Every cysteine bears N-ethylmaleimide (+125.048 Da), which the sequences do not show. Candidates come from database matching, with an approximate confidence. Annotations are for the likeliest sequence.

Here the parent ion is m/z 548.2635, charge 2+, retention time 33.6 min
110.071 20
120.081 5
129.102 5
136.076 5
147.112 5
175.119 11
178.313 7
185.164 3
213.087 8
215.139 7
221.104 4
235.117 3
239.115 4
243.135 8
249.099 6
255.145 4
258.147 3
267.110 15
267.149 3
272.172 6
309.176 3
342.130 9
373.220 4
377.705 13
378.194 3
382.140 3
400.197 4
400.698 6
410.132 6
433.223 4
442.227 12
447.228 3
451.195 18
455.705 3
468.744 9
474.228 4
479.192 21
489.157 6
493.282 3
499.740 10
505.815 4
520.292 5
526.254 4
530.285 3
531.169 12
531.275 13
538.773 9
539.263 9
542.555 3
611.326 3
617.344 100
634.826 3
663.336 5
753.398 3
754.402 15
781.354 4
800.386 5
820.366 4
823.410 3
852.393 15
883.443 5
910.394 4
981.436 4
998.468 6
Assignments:
175.119: y1 +R
272.172: y2 +P
373.220: y3 +T
520.292: y4 +F
617.344: y5 +P
309.176: y5^2
754.402: y6 +H
377.705: y6^2
883.443: y7 +E
442.227: y7^2
998.468: y8 +D
499.740: y8^2
213.087: b2 +PD
342.130: b3 +E
479.192: b4 +H
255.145: y2-NH3
433.223: y7-H2O^2
981.436: y8-NH3
451.195: a4
539.263: p-H2O^2
235.117: int(HP)
239.115: int(EH-CO)
249.099: int(EH-H2O)
267.110: int(EH)
382.140: int(DEH)
110.071: immonium H
120.081: immonium F
Rank 1: PDEHPFTPR (secure)
Modified residues: none; Monoisotopic mass: 1094.5145 Da; Precursor error: -1.9 ppm; Share of listed intensity explained: 63%; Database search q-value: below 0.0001; Order not shown by the fragments: none

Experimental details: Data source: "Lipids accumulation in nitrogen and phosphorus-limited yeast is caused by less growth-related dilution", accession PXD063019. The study's record names Yarrowia lipolytica and Rhodotorula toruloides. Sample conditions: strain: IFO0880; material: cells; method: label-free data-dependent acquisition, Orbitrap Fusion Lumos. Proteolytic enzyme: trypsin. The method of fragmentation was HCD.